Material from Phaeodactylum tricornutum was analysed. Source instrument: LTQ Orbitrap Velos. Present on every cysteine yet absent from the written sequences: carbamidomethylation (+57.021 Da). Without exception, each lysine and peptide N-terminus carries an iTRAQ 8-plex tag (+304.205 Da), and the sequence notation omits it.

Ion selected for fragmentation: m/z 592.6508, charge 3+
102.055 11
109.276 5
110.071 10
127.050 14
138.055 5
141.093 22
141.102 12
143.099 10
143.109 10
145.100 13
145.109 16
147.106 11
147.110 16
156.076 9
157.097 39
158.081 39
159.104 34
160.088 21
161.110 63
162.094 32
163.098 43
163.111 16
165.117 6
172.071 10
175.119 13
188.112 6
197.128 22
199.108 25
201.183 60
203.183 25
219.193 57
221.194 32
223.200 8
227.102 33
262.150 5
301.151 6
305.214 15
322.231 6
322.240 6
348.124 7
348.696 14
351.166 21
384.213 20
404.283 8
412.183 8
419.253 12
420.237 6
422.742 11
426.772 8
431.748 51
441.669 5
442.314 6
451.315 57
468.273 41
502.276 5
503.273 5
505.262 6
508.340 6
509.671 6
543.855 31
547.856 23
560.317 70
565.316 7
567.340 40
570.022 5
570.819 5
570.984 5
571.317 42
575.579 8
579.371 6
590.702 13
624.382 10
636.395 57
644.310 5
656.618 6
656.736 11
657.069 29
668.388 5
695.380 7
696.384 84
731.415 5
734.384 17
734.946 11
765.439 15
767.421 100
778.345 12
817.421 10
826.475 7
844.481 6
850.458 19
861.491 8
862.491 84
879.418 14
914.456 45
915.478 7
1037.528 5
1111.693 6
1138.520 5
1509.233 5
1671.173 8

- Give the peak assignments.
  y1 = 451.315, y2 = 579.371, y3 = 636.395, y4 = 765.439, y5 = 862.491, y5²⁺ = 431.748, y6²⁺ = 505.262, b1 = 468.273, b2 = 567.340, b3 = 696.384, b4 = 767.421, b5 = 914.456, y5-H2O = 844.481, y5-H2O²⁺ = 422.742, b5-CH4SO = 850.458, a3 = 668.388, precursor-CH4SO³⁺ = 571.317, int EAM[+15.9949] = 348.124, int PEGQ = 412.183, Imm-E = 102.055, whole tag = 305.214

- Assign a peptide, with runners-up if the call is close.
  YVEAM[+15.9949]PEGQK
Est. probability: 99%
Alternative assignments: none close